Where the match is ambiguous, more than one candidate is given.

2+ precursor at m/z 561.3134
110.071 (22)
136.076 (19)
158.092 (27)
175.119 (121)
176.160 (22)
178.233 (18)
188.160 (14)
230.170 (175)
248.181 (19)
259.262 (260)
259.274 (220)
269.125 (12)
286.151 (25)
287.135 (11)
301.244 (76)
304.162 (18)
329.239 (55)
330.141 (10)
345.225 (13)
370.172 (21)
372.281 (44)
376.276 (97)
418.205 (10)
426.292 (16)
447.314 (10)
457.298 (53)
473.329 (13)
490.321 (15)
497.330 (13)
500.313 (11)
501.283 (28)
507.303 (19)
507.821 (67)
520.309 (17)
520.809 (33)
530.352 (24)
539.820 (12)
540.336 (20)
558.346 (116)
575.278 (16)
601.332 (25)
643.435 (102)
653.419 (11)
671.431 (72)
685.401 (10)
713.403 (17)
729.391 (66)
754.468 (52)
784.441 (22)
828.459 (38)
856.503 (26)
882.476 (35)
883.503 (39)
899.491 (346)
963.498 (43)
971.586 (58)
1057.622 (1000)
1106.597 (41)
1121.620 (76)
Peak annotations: 175.119 = y1, 304.162 = y2, 329.239 = b1, 457.298 = b2, 558.346 = b3, 671.431 = b4, 158.092 = y1-NH3, 286.151 = y2-H2O, 287.135 = y2-NH3, 601.332 = y5-CH4SO, 729.391 = y6-CH4SO, 540.336 = b3-H2O, 653.419 = b4-H2O, 754.468 = b5-CH4SO, 301.244 = a1, 530.352 = a3, 643.435 = a4, 1121.620 = parent, 230.170 = cleaved tag
Sequence: [TMT6plex]-VQTIM[Oxidation]ER, probability 99%
Mods: a TMT 6/10/11-plex tag on the N-terminus and oxidation on M5
Calculated monoisotopic mass: 1120.6113 Da
Mass error: +0.8 ppm
Bonds covered: 6 of 6
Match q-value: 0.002
Protein's organism: Bacillus subtilis
Measured neutral mass: 1120.612 Da
Residues whose order the peaks leave open: none

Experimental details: The sample comes from Bacillus subtilis PY79. The proteins underwent trypsin digestion. The instrument used was Orbitrap Fusion.